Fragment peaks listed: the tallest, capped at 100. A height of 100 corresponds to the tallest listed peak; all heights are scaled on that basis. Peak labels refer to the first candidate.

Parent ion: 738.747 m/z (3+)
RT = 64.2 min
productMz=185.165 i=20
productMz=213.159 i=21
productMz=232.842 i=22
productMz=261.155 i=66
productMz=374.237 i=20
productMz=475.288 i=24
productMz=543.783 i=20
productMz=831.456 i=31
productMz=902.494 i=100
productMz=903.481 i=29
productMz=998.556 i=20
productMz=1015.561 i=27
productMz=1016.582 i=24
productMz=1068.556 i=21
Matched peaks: [(185.165, "a2"), (213.159, "b2"), (261.155, "y2"), (374.237, "y3"), (475.288, "y4"), (831.456, "y7"), (902.494, "y8"), (998.556, "y9-NH3"), (1068.556, "b11-H2O")]
Candidate sequences: {"VLTGDLDTSLALLAENLTINK": "90%"}
Modifications: none
Monoisotopic mass: 2213.2155 Da
Explained intensity: 73%
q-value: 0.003
Order not shown by the fragments: V1-L2, T3-L13, E15-L17, N20-K21

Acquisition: Sample details: material: salivary glands (mature females); extract: soluble protein, trypsin digest. Enzyme: trypsin. Which instrument? Q Exactive Plus.